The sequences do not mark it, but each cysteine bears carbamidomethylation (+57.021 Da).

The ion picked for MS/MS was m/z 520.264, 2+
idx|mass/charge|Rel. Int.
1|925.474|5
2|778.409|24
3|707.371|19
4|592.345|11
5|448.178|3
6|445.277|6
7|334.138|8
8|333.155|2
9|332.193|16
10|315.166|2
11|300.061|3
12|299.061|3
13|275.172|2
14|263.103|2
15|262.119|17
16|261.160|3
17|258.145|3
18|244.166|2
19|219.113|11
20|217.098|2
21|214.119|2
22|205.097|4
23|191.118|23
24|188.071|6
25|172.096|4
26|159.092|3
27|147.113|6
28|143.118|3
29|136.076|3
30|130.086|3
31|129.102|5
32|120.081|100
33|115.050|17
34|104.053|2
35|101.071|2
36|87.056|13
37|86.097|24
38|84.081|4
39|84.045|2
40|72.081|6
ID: [Carbamyl]-AFADFLGQK, probability 85%
Mods: carbamylation on the N-terminus
Molecular formula: C48H70N12O14
Calculated monoisotopic mass: 1038.5134 Da
Intensity explained: 88%
Bond coverage: 8 of 8
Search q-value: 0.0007
Protein: glutathione transferase (NEMVEDRAFT_v1g184426, A7S183)
Location: 136-144
Organism: Nematostella vectensis
Precursor neutral mass: 1038.513 Da
Residues whose order the peaks leave open: none
Interpreted peaks: y1 (147.11) | y2 (275.17) | y3 (332.19) | y4 (445.28) | y5 (592.35) | y6 (707.37) | y7 (778.41) | y8 (925.47) | b1 (115.05) | b2 (262.12) | b3 (333.16) | b4 (448.18) | y1-H2O (129.10) | y1-NH3 (130.09) | y2-NH3 (258.15) | y3-NH3 (315.17) | a1 (87.06) | internal FA-CO (191.12) | internal FA (219.11) | internal FL (261.16) | internal DF (263.10) | internal FAD (334.14) | immonium Q-NH3 (84.05) | immonium K-NH3 (84.08) | immonium L/I (86.10) | immonium Q (101.07) | immonium F (120.08)

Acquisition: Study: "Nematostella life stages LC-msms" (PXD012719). Sample: Nematostella vectensis. Protease used: trypsin. The measurements were made on Q Exactive. Processing: isotope clusters collapsed and converted to charge 1; other peaks left as measured.